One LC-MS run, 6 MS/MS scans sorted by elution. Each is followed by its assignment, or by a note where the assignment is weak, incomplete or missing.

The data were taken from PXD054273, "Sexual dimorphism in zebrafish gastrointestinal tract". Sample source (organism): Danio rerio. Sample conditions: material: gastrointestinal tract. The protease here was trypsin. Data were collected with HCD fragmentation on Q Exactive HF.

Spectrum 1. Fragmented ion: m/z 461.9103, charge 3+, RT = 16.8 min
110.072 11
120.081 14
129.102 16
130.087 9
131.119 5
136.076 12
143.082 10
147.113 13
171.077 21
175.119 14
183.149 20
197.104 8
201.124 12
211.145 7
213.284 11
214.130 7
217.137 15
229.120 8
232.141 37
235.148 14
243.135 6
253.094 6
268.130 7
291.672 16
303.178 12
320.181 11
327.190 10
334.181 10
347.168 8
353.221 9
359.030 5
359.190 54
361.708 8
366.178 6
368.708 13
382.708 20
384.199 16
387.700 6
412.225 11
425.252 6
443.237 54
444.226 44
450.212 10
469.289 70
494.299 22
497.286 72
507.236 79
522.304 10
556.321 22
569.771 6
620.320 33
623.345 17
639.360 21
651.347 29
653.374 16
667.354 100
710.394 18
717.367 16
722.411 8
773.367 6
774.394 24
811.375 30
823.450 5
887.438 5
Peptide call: GRP(ox)GIP(ox)GPLGM(ox)AGR (confidence 75%) / another sequence or form (confidence 25%)
Explained peaks:
mz,ion
143.082,int(P(ox)G-CO)
171.077,int(P(ox)G)
175.119,y1
183.149,int(PL-CO)
197.104,b2-NH3
211.145,int(PL)
214.130,b2
232.141,y2
268.130,int(P(ox)GP)
303.178,y3
327.190,y7-CH4SO²⁺
334.181,b7²⁺
359.190,y7²⁺
382.708,b8²⁺
384.199,b4
387.700,y8²⁺
412.225,y9-CH4SO²⁺
443.237,y5-CH4SO
444.226,y9²⁺
450.212,y4
469.289,a5
497.286,b5
507.236,y5
556.321,y6-CH4SO
620.320,y6
639.360,a7
653.374,y7-CH4SO
667.354,b7
710.394,y8-CH4SO
717.367,y7
774.394,y8
887.438,y9

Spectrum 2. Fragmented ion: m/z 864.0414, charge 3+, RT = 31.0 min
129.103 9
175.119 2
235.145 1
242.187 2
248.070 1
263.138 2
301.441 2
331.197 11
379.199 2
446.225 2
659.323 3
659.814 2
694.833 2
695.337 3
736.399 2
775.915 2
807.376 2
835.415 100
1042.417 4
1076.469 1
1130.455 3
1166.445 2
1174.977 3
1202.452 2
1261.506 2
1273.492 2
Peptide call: LKDELHHSGWNAC(cam)SSC(cam)FDDPSK (confidence 90%)
Mods: carbamidomethylation on C13 and carbamidomethylation on C16
Explained intensity: 29%
Protein match: Methanethiol oxidase (selenbp1, Q6PHD9)
Protein's organism: Danio rerio
Explained peaks:
mz,ion
129.103,y1-H2O
242.187,b2
331.197,y3
446.225,y4
659.323,b11²⁺
694.833,b12²⁺
695.337,b12²⁺ iso1
736.399,b6
1042.417,y9
1130.455,b19²⁺
1166.445,y20-NH3²⁺
1174.977,y20²⁺
1202.452,y10
1273.492,y11

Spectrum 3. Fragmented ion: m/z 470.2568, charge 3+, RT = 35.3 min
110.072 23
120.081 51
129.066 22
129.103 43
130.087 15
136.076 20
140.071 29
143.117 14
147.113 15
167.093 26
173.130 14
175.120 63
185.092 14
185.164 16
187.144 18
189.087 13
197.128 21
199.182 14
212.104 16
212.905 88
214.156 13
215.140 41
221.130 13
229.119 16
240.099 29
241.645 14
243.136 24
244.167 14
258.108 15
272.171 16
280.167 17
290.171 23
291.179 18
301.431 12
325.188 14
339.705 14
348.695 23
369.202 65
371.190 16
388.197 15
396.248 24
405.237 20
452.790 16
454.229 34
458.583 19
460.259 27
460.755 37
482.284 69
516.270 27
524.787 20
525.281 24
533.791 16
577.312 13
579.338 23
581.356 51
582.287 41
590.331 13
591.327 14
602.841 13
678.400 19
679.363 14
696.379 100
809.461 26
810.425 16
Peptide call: QTLEQIDVIH(cam)R (confidence 90%)
Mods: carbamidomethylation on H10
Explained intensity: 55%
Protein match: Dipeptidase (dpep1, F1QFU9)
Protein's organism: Danio rerio
Explained peaks:
mz,ion
110.072,imm H
175.120,y1
187.144,int(TL-CO)
197.128,int(TL-H2O)
212.104,b2-H2O
215.140,int(TL)
229.119,int(ID)
240.099,int(EQ-H2O)
241.645,y3²⁺
243.136,int(LE)
258.108,int(EQ)
291.179,y4²⁺
325.188,b3-H2O
348.695,y5²⁺
369.202,y2
405.237,y6²⁺
454.229,b4-H2O
460.259,y7-H2O²⁺
460.755,y7-NH3²⁺
482.284,y3
524.787,y8-H2O²⁺
525.281,y8-NH3²⁺
533.791,y8²⁺
581.356,y4
582.287,b5-H2O
590.331,y9²⁺
679.363,y5-NH3
696.379,y5
809.461,y6

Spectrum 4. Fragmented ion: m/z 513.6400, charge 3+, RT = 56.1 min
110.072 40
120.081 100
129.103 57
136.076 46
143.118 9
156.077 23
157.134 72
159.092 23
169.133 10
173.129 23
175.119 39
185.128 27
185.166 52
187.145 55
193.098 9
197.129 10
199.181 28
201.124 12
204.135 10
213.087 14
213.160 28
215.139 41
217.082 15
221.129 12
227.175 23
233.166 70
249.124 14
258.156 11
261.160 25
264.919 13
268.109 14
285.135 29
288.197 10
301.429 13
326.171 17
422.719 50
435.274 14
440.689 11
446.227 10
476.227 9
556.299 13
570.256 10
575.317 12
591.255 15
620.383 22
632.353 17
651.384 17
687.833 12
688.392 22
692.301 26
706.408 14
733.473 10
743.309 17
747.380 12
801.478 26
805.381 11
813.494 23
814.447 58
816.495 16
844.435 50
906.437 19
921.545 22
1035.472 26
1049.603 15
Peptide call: KTFIQSTIK(cam)FLR (confidence 75%) / another sequence or form (confidence 25%)
Explained peaks:
mz,ion
120.081,imm F
175.119,y1
435.274,y3
620.383,y4
733.473,y5
816.495,y6-H2O
921.545,y7
1049.603,y8

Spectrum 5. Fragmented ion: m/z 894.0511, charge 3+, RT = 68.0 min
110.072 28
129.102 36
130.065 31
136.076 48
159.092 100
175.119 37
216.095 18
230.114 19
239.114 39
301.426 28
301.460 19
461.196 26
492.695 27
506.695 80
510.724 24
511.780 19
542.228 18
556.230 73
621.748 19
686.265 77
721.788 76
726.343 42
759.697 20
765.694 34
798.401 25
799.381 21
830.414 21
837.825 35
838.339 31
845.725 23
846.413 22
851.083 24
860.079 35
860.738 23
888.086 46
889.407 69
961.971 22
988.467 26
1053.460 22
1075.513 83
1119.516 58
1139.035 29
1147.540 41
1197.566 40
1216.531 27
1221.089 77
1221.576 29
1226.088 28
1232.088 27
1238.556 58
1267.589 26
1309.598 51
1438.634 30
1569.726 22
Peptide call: M(ox)T(-h2o)VHC(cam)PAGC(cam)VMEAYSVYGTETYR (confidence 30%) / another sequence or form (confidence 70%)
Explained peaks:
mz,ion
110.072,imm H
136.076,imm Y
175.119,y1
506.695,b9²⁺
556.230,b10²⁺
621.748,b11²⁺
686.265,b12²⁺
721.788,b13²⁺
726.343,y6
837.825,b15-H2O²⁺
889.407,y7
988.467,y8
1075.513,y9
1216.531,y21-H2O²⁺
1238.556,y10
1309.598,y11
1438.634,y12

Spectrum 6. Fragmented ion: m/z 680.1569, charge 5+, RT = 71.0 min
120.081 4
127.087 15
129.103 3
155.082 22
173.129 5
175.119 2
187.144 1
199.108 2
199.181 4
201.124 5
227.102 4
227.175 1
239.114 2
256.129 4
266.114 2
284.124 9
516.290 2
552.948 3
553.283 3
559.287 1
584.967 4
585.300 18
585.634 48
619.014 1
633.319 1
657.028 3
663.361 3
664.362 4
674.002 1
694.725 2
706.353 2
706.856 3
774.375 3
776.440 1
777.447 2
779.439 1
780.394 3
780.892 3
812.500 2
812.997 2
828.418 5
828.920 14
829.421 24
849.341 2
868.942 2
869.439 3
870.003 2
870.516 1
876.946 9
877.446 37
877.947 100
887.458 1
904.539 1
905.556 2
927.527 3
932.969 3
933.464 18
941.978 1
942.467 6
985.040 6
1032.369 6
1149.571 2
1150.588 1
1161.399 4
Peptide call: unidentified